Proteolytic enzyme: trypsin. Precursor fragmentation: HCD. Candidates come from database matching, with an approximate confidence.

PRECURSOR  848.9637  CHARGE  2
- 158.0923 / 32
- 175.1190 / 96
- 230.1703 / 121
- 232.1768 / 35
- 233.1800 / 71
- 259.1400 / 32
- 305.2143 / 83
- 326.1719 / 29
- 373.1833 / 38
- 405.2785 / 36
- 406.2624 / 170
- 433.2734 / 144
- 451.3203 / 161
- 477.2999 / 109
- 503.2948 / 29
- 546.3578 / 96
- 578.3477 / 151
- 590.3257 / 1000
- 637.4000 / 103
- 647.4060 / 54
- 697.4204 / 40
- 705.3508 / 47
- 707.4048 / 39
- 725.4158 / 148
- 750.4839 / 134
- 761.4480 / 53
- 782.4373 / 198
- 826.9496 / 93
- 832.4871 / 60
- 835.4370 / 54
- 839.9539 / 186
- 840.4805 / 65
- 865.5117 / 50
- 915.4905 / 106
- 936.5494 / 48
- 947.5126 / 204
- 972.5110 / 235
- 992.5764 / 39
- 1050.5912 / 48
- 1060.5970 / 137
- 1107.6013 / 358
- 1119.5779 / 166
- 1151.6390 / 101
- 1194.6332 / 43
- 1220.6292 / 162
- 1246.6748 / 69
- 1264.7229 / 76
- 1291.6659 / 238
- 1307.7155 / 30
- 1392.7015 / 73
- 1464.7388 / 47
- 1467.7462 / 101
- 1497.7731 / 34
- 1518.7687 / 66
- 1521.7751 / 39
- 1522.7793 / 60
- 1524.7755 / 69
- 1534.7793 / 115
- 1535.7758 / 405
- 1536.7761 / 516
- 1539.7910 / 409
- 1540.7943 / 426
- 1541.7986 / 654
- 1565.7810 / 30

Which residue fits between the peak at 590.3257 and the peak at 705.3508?
Between the peaks lies a gap of 115.0251, matching aspartate (D), for which the residue mass is 115.0269.

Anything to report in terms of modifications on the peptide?
Yes, it is modified: a TMTpro tag on the N-terminus.

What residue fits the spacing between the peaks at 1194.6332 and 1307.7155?
The distance between the peaks is 113.0823, which fits the residue mass of leucine or isoleucine (L/I), 113.0841.

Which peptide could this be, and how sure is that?
[TMTpro]-TATFGPLDSLNTR
Match confidence: almost certain, 99%

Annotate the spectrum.
m/z 175.12: y1
m/z 503.29: y4
m/z 590.33: y5
m/z 705.35: y6
m/z 915.49: y8
m/z 972.51: y9
m/z 1119.58: y10
m/z 1220.63: y11
m/z 1291.67: y12
m/z 406.26: b1
m/z 477.30: b2
m/z 578.35: b3
m/z 725.42: b4
m/z 782.44: b5
m/z 992.58: b7
m/z 1107.60: b8
m/z 1194.63: b9
m/z 1307.72: b10
m/z 158.09: y1-NH3
m/z 259.14: y2-NH3
m/z 373.18: y3-NH3
m/z 707.40: b4-H2O
m/z 697.42: a4
m/z 839.95: precursor-H2O++
m/z 326.17: internal PLD
m/z 305.21: tag ion